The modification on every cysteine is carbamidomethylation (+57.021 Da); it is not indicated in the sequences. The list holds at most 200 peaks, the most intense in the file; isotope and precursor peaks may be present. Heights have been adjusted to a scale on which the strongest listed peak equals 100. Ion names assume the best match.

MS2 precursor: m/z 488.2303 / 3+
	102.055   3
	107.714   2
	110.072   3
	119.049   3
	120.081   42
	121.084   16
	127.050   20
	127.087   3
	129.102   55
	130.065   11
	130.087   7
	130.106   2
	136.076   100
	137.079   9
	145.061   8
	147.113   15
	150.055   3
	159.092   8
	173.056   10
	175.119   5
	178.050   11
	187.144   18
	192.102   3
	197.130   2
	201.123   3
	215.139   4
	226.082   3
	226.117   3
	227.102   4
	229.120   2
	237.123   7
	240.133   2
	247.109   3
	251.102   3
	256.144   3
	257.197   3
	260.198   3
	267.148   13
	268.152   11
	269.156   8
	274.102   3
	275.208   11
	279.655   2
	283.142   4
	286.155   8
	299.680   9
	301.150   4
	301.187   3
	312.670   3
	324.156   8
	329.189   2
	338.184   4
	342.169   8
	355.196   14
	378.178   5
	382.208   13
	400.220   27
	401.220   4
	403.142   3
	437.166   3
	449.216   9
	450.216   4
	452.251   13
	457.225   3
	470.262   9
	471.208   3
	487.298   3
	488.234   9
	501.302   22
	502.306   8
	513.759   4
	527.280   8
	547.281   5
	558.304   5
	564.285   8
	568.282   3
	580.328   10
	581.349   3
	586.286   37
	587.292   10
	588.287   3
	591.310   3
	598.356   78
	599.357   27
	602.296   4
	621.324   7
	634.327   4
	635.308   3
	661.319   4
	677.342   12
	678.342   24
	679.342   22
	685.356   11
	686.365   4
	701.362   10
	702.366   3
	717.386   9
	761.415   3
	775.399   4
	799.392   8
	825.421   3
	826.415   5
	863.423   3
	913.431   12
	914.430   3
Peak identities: y1+ +K (147.113), y3+ +CA (378.178), y4+ +A (449.216), y5+ +H (586.286), y6+ +V (685.356), y7+ +N (799.392), y8+ +N (913.431), y8++ (457.225), y9++ +L (513.759), y10++ +T (564.285), b2+ +GD (173.056), b4+ +YT (437.166), y1-H2O+ (129.102), y1-NH3+ (130.087), y2-NH3+ (201.123), a2+ (145.061), immonium H (110.072), immonium Y (136.076), y1-H2O+ isotope (130.106), immonium Y isotope (137.079), y4+ isotope (450.216), y5+ isotope (587.292), y6+ isotope (686.365), y8+ isotope (914.430)
Peptide call: GDYTLNNVHACAK
Posterior probability: 0.99
Calculated mass: 1461.6671 Da
Precursor mass error: +1.4 ppm
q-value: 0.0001
Residues the ladder does not order: G1-D2, C11-A12

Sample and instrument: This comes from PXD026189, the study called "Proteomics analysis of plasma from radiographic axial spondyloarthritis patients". The analysed material came from Homo sapiens. Recorded for this sample: material: depleted plasma; treatment: adalimumab; clinical group: axial spondyloarthritis, responder. The enzyme used for digestion was trypsin. These spectra were measured on Q Exactive HF.